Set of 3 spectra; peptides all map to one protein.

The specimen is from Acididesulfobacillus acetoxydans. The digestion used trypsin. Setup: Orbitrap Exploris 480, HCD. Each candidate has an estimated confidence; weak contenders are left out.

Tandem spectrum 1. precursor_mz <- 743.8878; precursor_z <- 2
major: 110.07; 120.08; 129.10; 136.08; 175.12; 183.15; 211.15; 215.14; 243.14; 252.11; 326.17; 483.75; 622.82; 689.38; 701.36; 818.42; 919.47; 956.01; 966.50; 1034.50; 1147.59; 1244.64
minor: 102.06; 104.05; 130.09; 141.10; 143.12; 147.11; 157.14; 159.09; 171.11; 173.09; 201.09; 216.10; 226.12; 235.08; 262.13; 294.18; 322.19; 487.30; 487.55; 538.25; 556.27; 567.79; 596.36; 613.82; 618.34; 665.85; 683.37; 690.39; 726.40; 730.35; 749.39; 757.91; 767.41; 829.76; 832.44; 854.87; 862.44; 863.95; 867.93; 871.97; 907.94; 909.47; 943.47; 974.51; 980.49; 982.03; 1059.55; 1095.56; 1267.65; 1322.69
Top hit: IEPLDTEAMAQIR (99%)
Peak assignments:
y1: 175.12
y4: 487.30
y5: 618.34
y6: 689.38
y7: 818.42
y8: 919.47
y9: 1034.50
y10: 1147.59
y11: 1244.64
y11^2: 622.82
b2: 243.14
y11-H2O^2: 613.82
a2: 215.14
int. PLD: 326.17
immonium E: 102.06
immonium M: 104.05

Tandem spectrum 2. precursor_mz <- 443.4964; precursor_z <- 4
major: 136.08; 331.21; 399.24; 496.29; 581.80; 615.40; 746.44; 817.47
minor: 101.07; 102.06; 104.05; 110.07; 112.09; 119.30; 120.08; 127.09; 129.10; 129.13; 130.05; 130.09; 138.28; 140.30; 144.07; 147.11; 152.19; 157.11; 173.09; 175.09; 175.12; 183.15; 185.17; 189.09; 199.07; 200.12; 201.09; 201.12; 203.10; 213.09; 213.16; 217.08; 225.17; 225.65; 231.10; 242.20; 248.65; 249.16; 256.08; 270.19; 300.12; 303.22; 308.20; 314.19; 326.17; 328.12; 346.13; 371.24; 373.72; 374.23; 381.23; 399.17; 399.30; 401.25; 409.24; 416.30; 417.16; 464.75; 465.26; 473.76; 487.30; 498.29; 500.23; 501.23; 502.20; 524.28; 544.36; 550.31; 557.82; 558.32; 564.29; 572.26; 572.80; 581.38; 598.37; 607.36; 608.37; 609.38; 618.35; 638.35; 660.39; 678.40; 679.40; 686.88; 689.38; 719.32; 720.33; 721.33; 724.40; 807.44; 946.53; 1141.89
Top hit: RIEPLDTEAMAQIRK (99%)
Peak assignments:
y1: 147.11
y2: 303.22
y3: 416.30
y4: 544.36
y5: 615.40
y5^2: 308.20
y6: 746.44
y6^2: 373.72
y7: 817.47
y7^2: 409.24
y8: 946.53
y8^2: 473.76
y9^2: 524.28
y10^2: 581.80
y11^2: 638.35
y12^2: 686.88
b2: 270.19
b3: 399.24
b3^2: 200.12
b4: 496.29
b4^2: 248.65
b5: 609.38
b6: 724.40
y1-H2O: 129.10
y1-NH3: 130.09
y5-NH3: 598.37
y8-H2O^2: 464.75
y10-H2O^2: 572.80
b2-NH3^2: 127.09
b3-H2O: 381.23
b7-H2O: 807.44
a2: 242.20
a3: 371.24
a5: 581.38
int. EA-CO: 173.09
int. DT-CO: 189.09
int. DT-H2O: 199.07
int. EA: 201.09
int. TE-CO: 203.10
int. TE-H2O: 213.09
int. DT: 217.08
int. TE: 231.10
int. PLD: 326.17
int. DTE-H2O: 328.12
int. DTE: 346.13
int. DTEA: 417.16
immonium Q: 101.07
immonium E: 102.06
immonium M: 104.05
immonium R-NH3: 112.09

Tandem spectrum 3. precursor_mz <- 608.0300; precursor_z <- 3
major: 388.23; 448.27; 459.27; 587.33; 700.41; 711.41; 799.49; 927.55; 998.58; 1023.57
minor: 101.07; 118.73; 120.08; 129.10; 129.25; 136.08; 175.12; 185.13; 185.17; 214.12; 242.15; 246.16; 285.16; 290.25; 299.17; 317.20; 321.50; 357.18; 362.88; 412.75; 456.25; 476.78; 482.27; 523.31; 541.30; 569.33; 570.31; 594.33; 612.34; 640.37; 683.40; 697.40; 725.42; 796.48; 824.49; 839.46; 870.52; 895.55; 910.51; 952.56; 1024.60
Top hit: VGGLEIAAIAGAVLQAAAAR (99%)
Peak assignments:
y1: 175.12
y2: 246.16
y3: 317.20
y4: 388.23
y5: 459.27
y6: 587.33
y7: 700.41
y8: 799.49
y9: 870.52
y10: 927.55
y11: 998.58
b3: 214.12
b5: 456.25
b6: 569.33
b7: 640.37
b8: 711.41
b9: 824.49
b11: 952.56
y6-NH3: 570.31
y10-NH3: 910.51
a2: 129.10
int. IA: 185.13
int. LQ: 242.15
int. AGAV: 299.17
int. GGLE: 357.18
immonium Q: 101.07

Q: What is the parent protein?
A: Nicotinate-nucleotide--dimethylbenzimidazole phosphoribosyltransferase (cobT, A0A8S0XBY8).

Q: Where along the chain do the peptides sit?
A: RIEPLDTEAMAQIRK (21-35), IEPLDTEAMAQIR (22-34), VGGLEIAAIAGAVLQAAAAR (249-268).

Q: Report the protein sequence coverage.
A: Covered: 35 of 362 residues = 10%.